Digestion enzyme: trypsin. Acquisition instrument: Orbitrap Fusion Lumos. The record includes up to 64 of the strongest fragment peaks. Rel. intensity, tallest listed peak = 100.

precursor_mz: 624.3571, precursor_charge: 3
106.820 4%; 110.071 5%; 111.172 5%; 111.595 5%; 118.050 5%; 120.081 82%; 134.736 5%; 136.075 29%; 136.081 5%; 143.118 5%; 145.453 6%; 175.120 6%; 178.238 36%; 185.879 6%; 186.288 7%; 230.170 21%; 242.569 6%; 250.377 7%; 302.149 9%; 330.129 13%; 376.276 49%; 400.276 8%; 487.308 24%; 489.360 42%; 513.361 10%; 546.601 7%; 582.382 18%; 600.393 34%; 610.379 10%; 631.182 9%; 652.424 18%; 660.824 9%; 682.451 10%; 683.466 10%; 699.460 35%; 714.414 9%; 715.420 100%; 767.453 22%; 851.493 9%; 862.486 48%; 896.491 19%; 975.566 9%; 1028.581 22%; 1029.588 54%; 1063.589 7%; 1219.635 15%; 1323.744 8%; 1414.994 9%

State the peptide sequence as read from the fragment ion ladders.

Precursor neutral mass is 1870.049 Da (m/z 624.3571, charge state 3+).

y series, C-terminal residue first, counted from water plus a proton (19.018):
y1 376.276: +357.258 = K(+229.16)
y2 489.360: +113.084 = L/I
y3 652.424: +163.064 = Y
y4 767.453: +115.029 = D
y5 896.491: +129.038 = E
The last y ion falls 974.57 short of MH+, which corresponds to a gap of unknown composition

We read the b series from the N-terminus, starting from a proton (1.007):
b(n) 487.308: +486.301 = tentatively R + T, after taking off the terminal +229.16, order unknown
b(n) 600.393: +113.085 = L/I
b(n) 715.420: +115.027 = D
b(n) 862.486: +147.066 = F
b(n) 975.566: +113.080 = L/I
b(n) 1219.635: +244.069 = tentatively D + E, or M(+15.99) + P, order unknown
MH+ minus water minus the last b ion: 633.41 = a gap of unknown composition

So far the sequence reads [gap 486.301]LDFLEDYLK[TMT6plex], with masses in place of the unread parts. Read L as L or I.

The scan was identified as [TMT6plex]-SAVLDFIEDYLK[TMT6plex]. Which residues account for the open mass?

- [TMT6plex]-SAV: calculated 486.300, observed 486.301
The whole peptide comes to 1870.049 Da, against 1870.049 measured.

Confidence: 99%
Explained peaks: 376.276 -> y1, 489.360 -> y2, 652.424 -> y3, 767.453 -> y4, 896.491 -> y5, 487.308 -> b3, 600.393 -> b4, 715.420 -> b5, 862.486 -> b6, 975.566 -> b7, 1219.635 -> b9, 582.382 -> b4-18, 120.081 -> imm. F, 136.075 -> imm. Y, 230.170 -> whole tag